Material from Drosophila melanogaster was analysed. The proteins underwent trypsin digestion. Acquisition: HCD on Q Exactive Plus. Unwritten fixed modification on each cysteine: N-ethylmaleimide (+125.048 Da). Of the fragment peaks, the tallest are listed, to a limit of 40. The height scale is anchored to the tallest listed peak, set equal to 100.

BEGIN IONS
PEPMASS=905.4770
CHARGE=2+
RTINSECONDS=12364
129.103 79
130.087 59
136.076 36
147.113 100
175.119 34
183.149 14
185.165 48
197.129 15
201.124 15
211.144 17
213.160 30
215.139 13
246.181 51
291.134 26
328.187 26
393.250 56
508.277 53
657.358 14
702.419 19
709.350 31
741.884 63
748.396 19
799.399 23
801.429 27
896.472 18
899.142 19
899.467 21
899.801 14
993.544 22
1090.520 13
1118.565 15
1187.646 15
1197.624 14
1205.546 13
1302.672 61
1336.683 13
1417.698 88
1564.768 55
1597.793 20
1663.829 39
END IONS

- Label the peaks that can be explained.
  y1+ +K = 147.113, y2+ +V = 246.181, y3+ +F = 393.250, y4+ +D = 508.277, y8+ = 993.544, y12++ = 741.884, y13+ +D = 1597.793, y13++ = 799.399, b2+ +VI = 213.160, b3+ +D = 328.187, b10+ = 1187.646, b11+ +D = 1302.672, b12+ +D = 1417.698, b12++ = 709.350, b13+ +F = 1564.768, b14+ +V = 1663.829, y1-H2O+ = 129.103, y1-NH3+ = 130.087, a2+ = 185.165, parent-H2O++ = 896.472, internal TL-H2O = 197.129, internal TL = 215.139

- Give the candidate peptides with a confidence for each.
  VIDFNLDRTLDDFVK 0.99

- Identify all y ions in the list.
  y1, y2, y3, y4, y8, y12 and y13.

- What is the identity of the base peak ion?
  You are looking at y1+ at m/z 147.113, which corresponds to the last residue (K), charge 1+.